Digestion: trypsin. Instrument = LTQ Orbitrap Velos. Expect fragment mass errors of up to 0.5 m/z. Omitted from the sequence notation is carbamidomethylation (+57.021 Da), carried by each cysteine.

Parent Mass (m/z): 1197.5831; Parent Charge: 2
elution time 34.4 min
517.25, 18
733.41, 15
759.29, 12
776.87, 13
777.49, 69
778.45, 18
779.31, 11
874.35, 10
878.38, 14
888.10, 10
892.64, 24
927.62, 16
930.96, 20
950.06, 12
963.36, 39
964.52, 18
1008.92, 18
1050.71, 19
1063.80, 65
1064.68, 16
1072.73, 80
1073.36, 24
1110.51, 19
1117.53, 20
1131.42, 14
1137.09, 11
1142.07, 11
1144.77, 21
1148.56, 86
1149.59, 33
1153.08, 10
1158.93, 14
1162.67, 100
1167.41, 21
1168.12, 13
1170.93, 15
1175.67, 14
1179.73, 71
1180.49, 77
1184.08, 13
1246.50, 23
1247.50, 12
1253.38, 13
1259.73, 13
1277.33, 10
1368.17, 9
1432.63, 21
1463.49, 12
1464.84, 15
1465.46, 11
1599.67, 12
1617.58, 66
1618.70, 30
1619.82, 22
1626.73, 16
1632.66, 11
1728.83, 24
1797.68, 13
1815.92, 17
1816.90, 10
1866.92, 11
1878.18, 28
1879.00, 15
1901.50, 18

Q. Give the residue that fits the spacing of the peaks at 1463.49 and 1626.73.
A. It works out to 163.24, which fits tyrosine (Y) (residue mass 163.06).

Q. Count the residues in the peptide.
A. Residues: 20.

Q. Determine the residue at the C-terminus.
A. That is arginine (R).

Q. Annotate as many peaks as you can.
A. 517.25 y4, 777.49 y6 +ME, 892.64 y7 +D, 963.36 y8 +A, 1148.56 y10 +GK, 1463.49 y12 +WE, 1626.73 y13 +Y, 1072.73 y18++, 1117.53 b9, 1246.50 b10 +E, 1617.58 b14, 1110.51 b19++, 759.29 y6-H2O, 874.35 y7-H2O, 1599.67 b14-H2O, 778.45 y6 13C, 964.52 y8 13C, 1149.59 y10 13C, 1247.50 b10 13C, 1618.70 b14 13C

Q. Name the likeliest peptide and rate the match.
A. IHKNSSTYWEGKADMETLQR (99%)

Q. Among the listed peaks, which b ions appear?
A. b9, b10, b14 and b19.